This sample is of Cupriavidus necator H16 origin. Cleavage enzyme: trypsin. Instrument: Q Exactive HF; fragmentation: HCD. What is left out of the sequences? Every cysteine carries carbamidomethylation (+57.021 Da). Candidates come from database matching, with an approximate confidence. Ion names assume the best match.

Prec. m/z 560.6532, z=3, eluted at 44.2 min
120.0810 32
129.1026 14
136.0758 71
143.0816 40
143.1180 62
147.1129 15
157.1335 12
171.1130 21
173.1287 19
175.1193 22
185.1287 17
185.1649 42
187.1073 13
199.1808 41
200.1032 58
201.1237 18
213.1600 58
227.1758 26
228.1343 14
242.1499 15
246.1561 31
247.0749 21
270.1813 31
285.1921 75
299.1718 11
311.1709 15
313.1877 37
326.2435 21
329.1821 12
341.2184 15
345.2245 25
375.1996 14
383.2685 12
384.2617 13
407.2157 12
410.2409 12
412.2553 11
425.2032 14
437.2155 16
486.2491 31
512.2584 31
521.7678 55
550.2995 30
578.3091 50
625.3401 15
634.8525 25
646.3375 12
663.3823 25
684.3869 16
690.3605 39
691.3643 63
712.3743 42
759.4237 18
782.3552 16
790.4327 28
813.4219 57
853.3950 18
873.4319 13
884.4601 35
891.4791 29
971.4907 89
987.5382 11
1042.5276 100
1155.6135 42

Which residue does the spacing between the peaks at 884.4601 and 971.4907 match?
The residue mass of serine (S) is 87.0320, which matches the gap of 87.0306.

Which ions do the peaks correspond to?
175.1193: y1+ +R; 246.1561: y2+ +A; 375.1996: y3+ +E; 512.2584: y4+ +H; 625.3401: y5+ +L; 712.3743: y6+ +S; 813.4219: y7+ +T; 407.2157: y7++; 884.4601: y8+ +A; 971.4907: y9+ +S; 486.2491: y9++; 1042.5276: y10+ +A; 521.7678: y10++; 1155.6135: y11+ +L; 578.3091: y11++; 634.8525: y12++ +L; 684.3869: y13++ +V; 143.0816: b2+ +AA; 200.1032: b3+ +G; 313.1877: b4+ +I; 412.2553: b5+ +V; 285.1921: a4+; 384.2617: a5+; 143.1180: internal GI-CO; 157.1335: internal LA-CO; 171.1130: internal GI; 173.1287: internal SL-CO; 185.1287: internal LA; 185.1649: internal IV-CO; 199.1808: internal LL-CO; 201.1237: internal SL; 213.1600: internal IV; 227.1758: internal LL; 242.1499: internal AGI; 270.1813: internal GIV; 326.2435: internal IVL; 341.2184: internal AGIV; 383.2685: internal GIVL

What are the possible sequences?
{"AAGIVLLASATSLHEAR": "99%"}
Further peaks fit a co-eluting peptide: EHGLIIYADEIYDK [z=3] - 147.1129: y1+; 425.2032: y3+; 437.2155: b4+; 550.2995: b5+; 663.3823: b6+; 782.3552: y6+; 853.3950: y7+